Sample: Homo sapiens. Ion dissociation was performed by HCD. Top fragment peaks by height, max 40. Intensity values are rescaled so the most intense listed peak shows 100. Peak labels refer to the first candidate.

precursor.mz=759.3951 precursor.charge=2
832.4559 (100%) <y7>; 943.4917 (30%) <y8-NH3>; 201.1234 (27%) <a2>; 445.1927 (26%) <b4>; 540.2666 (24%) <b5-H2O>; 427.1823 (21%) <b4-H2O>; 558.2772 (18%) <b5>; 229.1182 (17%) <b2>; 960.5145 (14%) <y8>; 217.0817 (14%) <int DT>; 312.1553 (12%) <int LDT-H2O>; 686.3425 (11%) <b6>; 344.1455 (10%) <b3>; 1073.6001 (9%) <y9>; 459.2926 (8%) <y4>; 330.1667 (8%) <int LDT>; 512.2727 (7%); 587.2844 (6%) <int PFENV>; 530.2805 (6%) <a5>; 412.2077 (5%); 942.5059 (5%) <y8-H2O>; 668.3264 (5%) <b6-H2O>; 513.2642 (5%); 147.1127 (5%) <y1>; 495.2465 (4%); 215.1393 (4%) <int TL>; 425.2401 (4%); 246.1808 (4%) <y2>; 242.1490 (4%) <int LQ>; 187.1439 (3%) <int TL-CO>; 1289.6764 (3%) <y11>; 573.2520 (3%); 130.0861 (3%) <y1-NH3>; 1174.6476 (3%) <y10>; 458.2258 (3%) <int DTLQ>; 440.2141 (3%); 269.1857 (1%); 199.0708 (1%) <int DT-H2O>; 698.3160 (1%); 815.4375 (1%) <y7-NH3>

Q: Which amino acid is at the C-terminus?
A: Lysine, K.

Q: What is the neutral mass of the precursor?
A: Taking the proton mass 1.00728 off the m/z and then multiplying by 2 gives 1516.776 Da.

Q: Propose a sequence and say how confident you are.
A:
1. DLDTLQPFENVVK (prob. 0.99)